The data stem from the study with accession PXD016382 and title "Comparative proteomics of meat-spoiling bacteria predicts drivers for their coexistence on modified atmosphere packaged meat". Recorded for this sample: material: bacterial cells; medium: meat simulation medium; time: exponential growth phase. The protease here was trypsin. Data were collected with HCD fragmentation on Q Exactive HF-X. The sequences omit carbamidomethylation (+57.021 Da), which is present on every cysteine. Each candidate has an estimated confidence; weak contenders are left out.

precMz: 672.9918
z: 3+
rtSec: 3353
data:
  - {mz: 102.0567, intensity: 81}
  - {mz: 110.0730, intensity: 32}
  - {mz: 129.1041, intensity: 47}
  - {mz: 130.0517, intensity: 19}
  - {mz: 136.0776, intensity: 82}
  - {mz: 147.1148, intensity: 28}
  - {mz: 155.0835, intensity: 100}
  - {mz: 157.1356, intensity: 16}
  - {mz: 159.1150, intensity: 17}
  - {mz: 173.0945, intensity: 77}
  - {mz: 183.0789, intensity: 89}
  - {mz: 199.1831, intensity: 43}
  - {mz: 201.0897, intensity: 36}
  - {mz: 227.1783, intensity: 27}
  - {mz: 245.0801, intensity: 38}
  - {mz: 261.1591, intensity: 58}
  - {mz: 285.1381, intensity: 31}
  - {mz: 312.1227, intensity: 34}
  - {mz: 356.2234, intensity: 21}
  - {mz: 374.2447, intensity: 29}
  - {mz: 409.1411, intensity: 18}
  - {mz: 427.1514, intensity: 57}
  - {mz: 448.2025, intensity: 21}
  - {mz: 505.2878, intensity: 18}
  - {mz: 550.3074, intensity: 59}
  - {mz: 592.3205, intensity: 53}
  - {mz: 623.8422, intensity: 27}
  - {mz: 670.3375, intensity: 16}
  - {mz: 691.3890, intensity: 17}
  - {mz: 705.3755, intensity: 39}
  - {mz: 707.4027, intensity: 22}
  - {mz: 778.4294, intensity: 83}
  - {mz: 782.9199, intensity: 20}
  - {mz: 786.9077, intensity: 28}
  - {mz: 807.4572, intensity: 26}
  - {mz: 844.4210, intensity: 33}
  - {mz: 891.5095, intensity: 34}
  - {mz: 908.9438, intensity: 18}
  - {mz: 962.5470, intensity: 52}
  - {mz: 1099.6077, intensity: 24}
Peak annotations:
mz,ion
147.1148,y1 +K
261.1591,y2 +N
374.2447,y3 +L
505.2878,y4 +M
592.3205,y5 +S
691.3890,y6 +V
778.4294,y7 +S
891.5095,y8 +L
962.5470,y9 +A
1099.6077,y10 +H
550.3074,y10(2+)
623.8422,y11(2+) +F
705.3755,y12(2+) +Y
786.9077,y13(2+) +Y
844.4210,y14(2+) +D
908.9438,y15(2+) +E
201.0897,b2 +EA
129.1041,y1-H2O
183.0789,b2-H2O
312.1227,b3-H2O
427.1514,b4-H2O
102.0567,a1
173.0945,a2
245.0801,int. ED
285.1381,int. FH
448.2025,int. YFH
110.0730,imm. H
136.0776,imm. Y
Best hit: EAEDYYFHALSVSMLNK
Chance of being right: 99%
Intensity explained: 78%
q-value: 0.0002
Protein match: Helix-turn-helix transcriptional regulator (RAK27_03760, A0AAW9JW89)
Order taken from the database: E1-A2